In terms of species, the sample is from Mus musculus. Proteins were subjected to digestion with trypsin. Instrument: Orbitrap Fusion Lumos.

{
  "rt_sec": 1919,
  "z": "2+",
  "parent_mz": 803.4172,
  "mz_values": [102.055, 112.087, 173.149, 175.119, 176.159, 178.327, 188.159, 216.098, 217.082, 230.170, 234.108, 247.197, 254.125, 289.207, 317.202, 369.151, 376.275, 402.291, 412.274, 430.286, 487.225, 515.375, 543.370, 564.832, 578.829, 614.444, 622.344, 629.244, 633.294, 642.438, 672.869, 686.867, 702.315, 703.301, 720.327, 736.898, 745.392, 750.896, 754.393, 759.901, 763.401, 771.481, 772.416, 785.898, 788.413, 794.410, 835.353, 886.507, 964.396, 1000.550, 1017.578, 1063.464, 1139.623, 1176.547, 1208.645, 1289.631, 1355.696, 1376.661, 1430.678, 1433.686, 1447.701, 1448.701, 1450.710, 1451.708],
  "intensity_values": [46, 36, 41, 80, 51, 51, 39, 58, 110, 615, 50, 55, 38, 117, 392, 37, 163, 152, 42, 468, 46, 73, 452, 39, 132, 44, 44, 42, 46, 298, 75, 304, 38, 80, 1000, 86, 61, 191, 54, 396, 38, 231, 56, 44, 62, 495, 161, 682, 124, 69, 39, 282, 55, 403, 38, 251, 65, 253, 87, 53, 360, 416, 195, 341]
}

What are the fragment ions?
y2 +QS 234.11, y6 720.33, y7 +D 835.35, y8 +E 964.40, y9 +V 1063.46, y10 +I 1176.55, y11 +I 1289.63, b1 +(+229.16)-S 317.20, b2 +I 430.29, b3 +I 543.37, b4 +V 642.44, b5 +E 771.48, b6 +D 886.51, b7 +N 1000.55, b8²⁺ +R 578.83, b9²⁺ +S 622.34, b10²⁺ +E 686.87, b11²⁺ +Q 750.90, y2-H2O 216.10, y2-NH3 217.08, y6-H2O 702.32, y6-NH3 703.30, b2-H2O 412.27, b8-NH3 1139.62, b10-NH3 1355.70, a1 289.21, a2 402.29, a3 515.38, a4 614.44, p-H2O²⁺ 794.41, int NRSE 487.23, immonium E 102.06, immonium R-NH3 112.09, cleaved tag 230.17

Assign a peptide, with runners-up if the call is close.
(+229.16)-SIIVEDNRSEQS - very high

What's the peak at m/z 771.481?
Ion b5 is the peak at m/z 771.481: the first 5 residues (SIIVE), charge 1+.

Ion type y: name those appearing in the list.
y2, y6, y7, y8, y9, y10 and y11.

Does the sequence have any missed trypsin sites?
Number missed: 1, directly after R8.

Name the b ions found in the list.
b1, b2, b3, b4, b5, b6, b7, b8, b9, b10 and b11.